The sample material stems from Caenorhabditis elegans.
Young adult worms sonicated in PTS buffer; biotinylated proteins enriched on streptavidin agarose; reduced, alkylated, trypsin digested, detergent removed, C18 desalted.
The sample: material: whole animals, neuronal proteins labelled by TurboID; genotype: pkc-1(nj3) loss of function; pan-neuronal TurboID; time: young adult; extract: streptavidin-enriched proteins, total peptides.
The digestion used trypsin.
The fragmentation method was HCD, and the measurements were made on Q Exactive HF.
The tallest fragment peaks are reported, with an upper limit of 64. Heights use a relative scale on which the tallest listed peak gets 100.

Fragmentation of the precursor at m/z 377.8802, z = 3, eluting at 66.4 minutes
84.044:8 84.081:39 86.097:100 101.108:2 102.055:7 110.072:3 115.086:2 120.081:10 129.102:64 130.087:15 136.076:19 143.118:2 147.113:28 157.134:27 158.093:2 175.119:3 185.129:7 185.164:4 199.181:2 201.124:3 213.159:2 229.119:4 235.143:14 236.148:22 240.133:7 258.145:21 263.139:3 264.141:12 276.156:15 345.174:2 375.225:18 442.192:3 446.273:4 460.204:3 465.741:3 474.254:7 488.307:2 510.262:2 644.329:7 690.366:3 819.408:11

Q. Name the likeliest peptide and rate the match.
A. ALKESDLVEK - very strong, 99%

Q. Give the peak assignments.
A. 84.04: imm. E-H2O, 84.08: imm. K-NH3, 86.10: imm. L/I, 101.11: imm. K, 102.06: imm. E, 129.10: y1-H2O, 130.09: y1-NH3, 147.11: y1, 157.13: a2, 185.13: b2, 185.16: internal LV-CO, 201.12: internal DL-CO, 213.16: internal LV, 229.12: internal DL, 236.15: y4-NH3++, 258.15: y2-H2O, 276.16: y2, 345.17: internal KES, 375.23: y3, 460.20: internal KESD, 465.74: y8-NH3++, 474.25: y8++, 488.31: y4, 644.33: b6, 690.37: y6, 819.41: y7

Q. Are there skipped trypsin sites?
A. Yes: after K3 (1 in all).

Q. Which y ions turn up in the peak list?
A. y1, y2, y3, y4, y6, y7 and y8.